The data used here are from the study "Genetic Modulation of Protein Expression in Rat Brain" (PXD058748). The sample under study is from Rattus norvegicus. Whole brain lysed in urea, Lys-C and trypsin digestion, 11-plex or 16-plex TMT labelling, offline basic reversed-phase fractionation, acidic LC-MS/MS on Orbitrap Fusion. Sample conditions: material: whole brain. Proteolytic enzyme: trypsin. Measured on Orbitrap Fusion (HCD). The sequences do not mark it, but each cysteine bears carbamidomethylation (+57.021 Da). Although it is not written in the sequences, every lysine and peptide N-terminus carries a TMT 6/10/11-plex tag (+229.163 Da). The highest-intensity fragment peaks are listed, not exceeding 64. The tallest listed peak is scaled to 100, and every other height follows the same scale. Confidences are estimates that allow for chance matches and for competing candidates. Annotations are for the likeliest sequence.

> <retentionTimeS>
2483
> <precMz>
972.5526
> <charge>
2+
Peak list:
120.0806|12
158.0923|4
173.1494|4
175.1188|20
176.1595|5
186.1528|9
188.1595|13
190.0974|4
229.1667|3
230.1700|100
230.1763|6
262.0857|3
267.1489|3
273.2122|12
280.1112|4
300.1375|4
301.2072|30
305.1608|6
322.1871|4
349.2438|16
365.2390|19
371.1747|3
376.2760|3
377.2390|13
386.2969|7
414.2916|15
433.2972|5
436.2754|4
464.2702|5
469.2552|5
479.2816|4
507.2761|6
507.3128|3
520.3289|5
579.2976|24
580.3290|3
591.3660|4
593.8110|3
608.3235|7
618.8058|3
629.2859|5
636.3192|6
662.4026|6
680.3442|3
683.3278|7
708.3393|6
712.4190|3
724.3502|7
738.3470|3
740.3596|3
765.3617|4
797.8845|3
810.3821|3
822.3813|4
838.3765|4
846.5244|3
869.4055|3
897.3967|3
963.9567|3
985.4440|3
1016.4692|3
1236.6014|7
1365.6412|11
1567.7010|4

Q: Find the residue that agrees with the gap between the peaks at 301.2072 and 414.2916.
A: Subtraction gives 113.0844, which matches the residue mass of leucine or isoleucine (L/I) (113.0841).

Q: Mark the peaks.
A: 376.2760 y1 +K | 433.2972 y2 +G | 520.3289 y3 +S | 591.3660 y4 +A | 662.4026 y5 +A | 846.5244 y7 +AL | 301.2072 b1 +A | 414.2916 b2 +L | 712.4190 b5 +PSN | 273.2122 a1 | 386.2969 a2 | 230.1700 tag ion

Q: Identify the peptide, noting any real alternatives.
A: ALPSNSPMAALAASGK (prob. 99%)

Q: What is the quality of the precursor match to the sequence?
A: The computed m/z is 972.5531; the error is therefore -0.5 ppm.

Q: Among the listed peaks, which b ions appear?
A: b1, b2 and b5.

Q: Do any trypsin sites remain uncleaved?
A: No site was missed.

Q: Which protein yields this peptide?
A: Vesicle-associated membrane protein-associated protein B (Vapb, Q9Z269), residues 201 to 216.